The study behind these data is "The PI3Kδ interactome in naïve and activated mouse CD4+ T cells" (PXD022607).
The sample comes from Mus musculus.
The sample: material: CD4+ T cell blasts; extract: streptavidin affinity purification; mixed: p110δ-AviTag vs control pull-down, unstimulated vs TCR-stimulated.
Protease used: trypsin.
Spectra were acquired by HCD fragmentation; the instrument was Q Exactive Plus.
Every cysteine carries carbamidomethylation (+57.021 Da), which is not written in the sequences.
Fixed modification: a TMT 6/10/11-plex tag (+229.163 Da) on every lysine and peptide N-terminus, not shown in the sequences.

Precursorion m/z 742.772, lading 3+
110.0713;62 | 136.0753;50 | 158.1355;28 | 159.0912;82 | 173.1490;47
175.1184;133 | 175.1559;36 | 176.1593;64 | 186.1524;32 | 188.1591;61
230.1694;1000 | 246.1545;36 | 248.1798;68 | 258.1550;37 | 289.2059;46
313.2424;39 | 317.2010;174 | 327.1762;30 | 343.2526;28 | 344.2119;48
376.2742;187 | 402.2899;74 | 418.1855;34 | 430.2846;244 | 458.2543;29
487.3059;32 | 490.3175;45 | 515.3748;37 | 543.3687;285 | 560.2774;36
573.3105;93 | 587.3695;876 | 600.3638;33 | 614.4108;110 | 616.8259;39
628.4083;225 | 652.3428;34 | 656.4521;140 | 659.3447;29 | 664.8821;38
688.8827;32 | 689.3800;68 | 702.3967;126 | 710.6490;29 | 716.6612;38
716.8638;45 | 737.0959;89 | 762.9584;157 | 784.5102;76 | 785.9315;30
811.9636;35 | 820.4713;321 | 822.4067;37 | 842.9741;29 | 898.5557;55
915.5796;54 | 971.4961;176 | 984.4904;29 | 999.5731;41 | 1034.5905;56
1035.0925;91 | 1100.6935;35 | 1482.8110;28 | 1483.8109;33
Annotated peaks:
  230.1694 whole tag
  587.3695 y3
  820.4713 b11++
  543.3687 b3
  430.2846 b2
  628.4083 b7++
  376.2742 y1
  971.4961 y7
  317.2010 b1
  762.9584 b10++
  656.4521 b4
  702.3967 y4
  737.0959 p-NH3+++
  784.5102 b5
  402.2899 a2
  898.5557 b6
  289.2059 a1
  490.3175 y2
  664.8821 y8++
  515.3748 a3
  811.9636 b11-NH3++
  600.3638 internal-QNK
  785.9315 y10++
Assignment: SLLIQNKPGDDPNK
Conf.: high
Runners-up: none
PTMs: only the fixed ones; Elemental formula: C90[13C]12H171N22[15N]3O29; Calculated monoisotopic mass: 2225.2988 Da; Backbone bonds with an ion: 11 of 13; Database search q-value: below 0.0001; Protein match: Nuclear pore complex protein Nup214 (Nup214, Q80U93); Location: 66-79; Protein's organism: Mus musculus; Neutral mass: 2225.294 Da